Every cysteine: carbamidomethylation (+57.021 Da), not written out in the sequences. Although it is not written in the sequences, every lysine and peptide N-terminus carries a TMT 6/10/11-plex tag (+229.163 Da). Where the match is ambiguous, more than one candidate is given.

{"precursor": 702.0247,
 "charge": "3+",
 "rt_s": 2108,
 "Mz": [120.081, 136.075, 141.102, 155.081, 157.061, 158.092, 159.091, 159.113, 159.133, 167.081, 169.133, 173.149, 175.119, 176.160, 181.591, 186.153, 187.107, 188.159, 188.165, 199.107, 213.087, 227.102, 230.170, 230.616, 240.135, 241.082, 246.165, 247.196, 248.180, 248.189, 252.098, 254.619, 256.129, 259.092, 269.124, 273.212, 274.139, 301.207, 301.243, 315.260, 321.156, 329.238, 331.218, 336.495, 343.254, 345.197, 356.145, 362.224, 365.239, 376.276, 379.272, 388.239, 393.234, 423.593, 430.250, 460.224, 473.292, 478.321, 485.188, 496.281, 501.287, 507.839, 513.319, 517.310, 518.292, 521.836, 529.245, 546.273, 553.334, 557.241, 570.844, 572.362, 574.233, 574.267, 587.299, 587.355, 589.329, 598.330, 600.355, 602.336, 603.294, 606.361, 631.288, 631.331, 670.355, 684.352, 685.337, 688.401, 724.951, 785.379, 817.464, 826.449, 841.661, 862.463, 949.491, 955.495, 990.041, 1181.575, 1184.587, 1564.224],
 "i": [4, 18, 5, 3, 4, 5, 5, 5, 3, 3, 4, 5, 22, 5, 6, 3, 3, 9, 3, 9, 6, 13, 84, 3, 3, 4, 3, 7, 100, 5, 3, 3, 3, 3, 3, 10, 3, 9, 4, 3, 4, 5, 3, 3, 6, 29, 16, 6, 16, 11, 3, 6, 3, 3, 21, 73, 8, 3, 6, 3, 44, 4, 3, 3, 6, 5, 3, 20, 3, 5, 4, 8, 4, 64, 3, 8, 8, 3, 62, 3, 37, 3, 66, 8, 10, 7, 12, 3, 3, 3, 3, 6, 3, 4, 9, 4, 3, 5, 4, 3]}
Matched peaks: y_1-NH3+ at 158.092 | y_1+ at 175.119 | cleaved tag at 230.170 | int. SSV-H2O at 256.129 | a_1+ at 273.212 | int. SSV at 274.139 | b_1+ at 301.207 | int. PEE at 356.145 | b_2+ at 430.250 | a_3+ at 473.292 | int. PEEE at 485.188 | b_3+ at 501.287 | y_4+ at 518.292 | a_4+ at 572.362 | y_5+ at 589.329 | b_4+ at 600.355 | y_6+ at 688.401 | b_6+ at 826.449 | y_8+ at 862.463 | y_9+ at 949.491 | b_7+ at 955.495
Peptide candidates:
#1 AEAVPEEEASSSVATLER [very strong, 99%]
Error: -0.6 ppm | Cleavages seen: 12 of 17 | Stretches of unproven order: P5-E6, E8-A9, T15-E17

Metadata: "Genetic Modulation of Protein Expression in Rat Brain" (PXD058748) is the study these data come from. Sample from Rattus norvegicus. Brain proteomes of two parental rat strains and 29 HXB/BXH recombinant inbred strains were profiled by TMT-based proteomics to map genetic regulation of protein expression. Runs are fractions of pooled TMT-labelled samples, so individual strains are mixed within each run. Sample conditions: material: whole brain. Proteolytic enzyme: trypsin. MS2 spectra: HCD, acquired on Orbitrap Fusion.